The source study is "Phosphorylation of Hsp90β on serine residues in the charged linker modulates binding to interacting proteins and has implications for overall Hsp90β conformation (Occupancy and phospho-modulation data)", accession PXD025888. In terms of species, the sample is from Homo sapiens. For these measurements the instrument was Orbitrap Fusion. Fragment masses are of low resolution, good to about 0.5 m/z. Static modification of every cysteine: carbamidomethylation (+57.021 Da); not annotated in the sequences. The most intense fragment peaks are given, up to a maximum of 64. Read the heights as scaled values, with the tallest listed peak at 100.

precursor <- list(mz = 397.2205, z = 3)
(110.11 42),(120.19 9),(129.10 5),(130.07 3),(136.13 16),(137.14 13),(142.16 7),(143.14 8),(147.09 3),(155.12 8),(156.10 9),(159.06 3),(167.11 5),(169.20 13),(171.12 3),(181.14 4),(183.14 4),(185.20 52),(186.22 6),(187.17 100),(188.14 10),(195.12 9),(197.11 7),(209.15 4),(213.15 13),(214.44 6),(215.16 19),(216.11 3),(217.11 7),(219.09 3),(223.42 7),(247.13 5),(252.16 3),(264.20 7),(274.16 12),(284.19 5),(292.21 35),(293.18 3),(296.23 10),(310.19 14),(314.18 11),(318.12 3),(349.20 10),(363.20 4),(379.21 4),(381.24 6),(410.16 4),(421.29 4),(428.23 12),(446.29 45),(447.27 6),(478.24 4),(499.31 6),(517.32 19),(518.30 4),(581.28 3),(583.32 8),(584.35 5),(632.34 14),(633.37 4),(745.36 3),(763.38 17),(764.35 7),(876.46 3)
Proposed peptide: VITLMDAPGHK[+8.0142]
Posterior probability: 0.99
Monoisotopic mass: 1188.6416 Da
Matched intensity: 48%
Bonds covered: 9 of 10
Organism: Homo sapiens
Fragment matches: 155.12 y1 +K[+8.0142] | 292.21 y2 +H | 349.20 y3 +G | 446.29 y4 +P | 517.32 y5 +A | 632.34 y6 +D | 763.38 y7 +M | 876.46 y8 +L | 213.15 b2 +VI | 314.18 b3 +T | 421.29 b8^2 | 274.16 y2-H2O | 428.23 y4-H2O | 745.36 y7-H2O | 195.12 b2-H2O | 296.23 b3-H2O | 185.20 a2 | 110.11 immonium H | 447.27 y4 13C | 633.37 y6 13C | 764.35 y7 13C